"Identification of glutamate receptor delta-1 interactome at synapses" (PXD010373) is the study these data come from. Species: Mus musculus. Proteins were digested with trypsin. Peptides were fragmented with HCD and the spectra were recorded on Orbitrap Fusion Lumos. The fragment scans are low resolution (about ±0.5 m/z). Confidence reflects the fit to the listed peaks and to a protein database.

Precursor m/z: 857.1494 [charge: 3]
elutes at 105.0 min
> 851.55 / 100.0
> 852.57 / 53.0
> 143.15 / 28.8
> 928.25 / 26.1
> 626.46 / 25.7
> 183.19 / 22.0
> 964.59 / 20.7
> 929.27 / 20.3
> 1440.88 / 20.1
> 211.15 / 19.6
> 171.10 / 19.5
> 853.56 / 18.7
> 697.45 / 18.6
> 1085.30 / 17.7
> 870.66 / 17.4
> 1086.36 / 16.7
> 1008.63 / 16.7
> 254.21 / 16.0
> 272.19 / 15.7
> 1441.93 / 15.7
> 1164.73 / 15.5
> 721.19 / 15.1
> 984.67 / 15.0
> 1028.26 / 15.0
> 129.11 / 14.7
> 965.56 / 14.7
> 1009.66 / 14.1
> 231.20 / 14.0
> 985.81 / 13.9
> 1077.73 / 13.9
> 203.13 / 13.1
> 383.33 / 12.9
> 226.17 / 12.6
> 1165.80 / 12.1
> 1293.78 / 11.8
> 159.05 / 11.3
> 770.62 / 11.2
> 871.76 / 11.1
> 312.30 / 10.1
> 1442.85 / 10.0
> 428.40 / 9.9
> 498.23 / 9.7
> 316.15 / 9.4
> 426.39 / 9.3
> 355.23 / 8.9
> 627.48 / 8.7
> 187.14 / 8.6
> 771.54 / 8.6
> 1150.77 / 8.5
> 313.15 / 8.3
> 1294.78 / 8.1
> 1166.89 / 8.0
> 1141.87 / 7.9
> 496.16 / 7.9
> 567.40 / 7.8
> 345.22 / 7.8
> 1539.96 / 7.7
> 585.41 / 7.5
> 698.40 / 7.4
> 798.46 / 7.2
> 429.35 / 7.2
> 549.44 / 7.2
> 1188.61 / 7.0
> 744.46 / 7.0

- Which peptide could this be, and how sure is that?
  GLTENSLDSLVFESLIPKPILQR
Confidence in the match: 0.99
Runners-up: none in contention

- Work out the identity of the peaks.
  y7 851.55; y7 iso1 852.57; a2 143.15; y16^2+ 928.25; y5 626.46; y8 964.59; y12 1440.88; b2 171.10; b7-H2O 697.45; y19^2+ 1085.30; y15^2+ 870.66; b3-H2O 254.21; b3 272.19; y12 iso1 1441.93; y10 1164.73; y12^2+ 721.19; y17^2+ 984.67; y18^2+ 1028.26; y8 iso1 965.56; y9 1077.73; y10 iso1 1165.80; y11 1293.78; y13^2+ 770.62; b5-NH3 498.23; y5 iso1 627.48; y11 iso1 1294.78; y13 1539.96; b6-NH3 585.41

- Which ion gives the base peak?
  It is y7 at m/z 851.55: the last 7 residues (PKPILQR), charge 1+.

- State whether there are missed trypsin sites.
  Zero.